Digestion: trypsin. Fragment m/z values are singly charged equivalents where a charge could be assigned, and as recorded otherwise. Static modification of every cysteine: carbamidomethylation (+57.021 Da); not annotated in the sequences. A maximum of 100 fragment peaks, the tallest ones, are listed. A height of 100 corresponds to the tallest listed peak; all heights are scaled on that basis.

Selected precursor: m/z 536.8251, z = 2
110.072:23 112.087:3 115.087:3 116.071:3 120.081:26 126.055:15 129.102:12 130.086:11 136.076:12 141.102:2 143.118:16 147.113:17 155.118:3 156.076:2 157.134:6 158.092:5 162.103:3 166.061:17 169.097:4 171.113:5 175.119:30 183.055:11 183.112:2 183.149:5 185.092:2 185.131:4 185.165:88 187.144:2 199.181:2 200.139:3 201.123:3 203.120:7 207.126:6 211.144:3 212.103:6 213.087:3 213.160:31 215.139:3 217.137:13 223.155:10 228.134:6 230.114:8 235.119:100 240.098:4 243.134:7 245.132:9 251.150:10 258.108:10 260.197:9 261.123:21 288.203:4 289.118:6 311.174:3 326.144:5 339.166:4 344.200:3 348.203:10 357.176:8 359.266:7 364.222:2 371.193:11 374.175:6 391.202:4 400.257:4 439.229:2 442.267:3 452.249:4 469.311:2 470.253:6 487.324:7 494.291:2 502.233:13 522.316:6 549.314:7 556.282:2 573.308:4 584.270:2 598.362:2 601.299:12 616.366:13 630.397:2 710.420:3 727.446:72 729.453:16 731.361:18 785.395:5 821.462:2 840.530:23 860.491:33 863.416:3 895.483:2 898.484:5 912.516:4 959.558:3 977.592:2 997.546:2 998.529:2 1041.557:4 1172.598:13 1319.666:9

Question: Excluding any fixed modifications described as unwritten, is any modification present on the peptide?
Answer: No, none to report.

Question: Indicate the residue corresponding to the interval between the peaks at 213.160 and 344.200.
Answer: The two peaks differ by 131.040; this matches methionine (M), residue mass 131.040.

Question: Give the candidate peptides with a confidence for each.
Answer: LVMLEQVIK
Confidence: almost certain

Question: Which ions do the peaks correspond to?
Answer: 185.165 = a2; 860.491 = y7; 213.160 = b2; 147.113 = y1; 729.453 = y6; 502.233 = internal MLEQ; 616.366 = y5; 129.102 = y1-18; 371.193 = internal LEQ; 130.086 = y1-17; 260.197 = y2; 357.176 = internal EQV; 487.324 = y4; 359.266 = y3; 374.175 = internal MLE; 339.166 = internal EQV-18; 344.200 = b3; 959.558 = y8; 598.362 = y5-18; 469.311 = y4-18

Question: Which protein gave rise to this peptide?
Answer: (S)-3-amino-2-methylpropionate transaminase (LOC118266959, A0A9R0F161, Spodoptera frugiperda), residues 393 to 401; it is shared, with other genes numbering 1.

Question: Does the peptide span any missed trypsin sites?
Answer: No.

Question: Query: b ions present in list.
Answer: b2 and b3.